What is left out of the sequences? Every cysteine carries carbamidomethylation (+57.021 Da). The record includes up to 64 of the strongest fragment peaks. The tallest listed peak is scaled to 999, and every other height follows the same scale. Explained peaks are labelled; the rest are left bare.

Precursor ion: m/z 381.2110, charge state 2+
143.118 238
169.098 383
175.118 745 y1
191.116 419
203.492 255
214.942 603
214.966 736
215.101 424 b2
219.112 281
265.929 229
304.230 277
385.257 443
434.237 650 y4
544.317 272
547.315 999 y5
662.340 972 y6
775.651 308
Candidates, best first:
#1 VDLTASR, 0.99
Formula: C31H56N10O12
Calculated mass: 760.4079 Da
Matched intensity: 46%
Bond coverage: 4 of 6
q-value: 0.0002
From protein: Pyrroline-5-carboxylate reductase (proC, P9WHU7)
Location: 242-248
Organism: Mycobacterium tuberculosis
Precursor neutral mass: 760.407 Da
Order not fixed by the main ion series: T4-S6

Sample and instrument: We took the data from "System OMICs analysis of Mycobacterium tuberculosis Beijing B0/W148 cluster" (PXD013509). Organism(s): Mycobacterium tuberculosis. Experimental condition: material: cells; medium: Middlebrook 7H9 with OADC; extract: whole-cell lysate, in-gel trypsin digest. The digestion used trypsin. Instrument for these spectra: Q Exactive.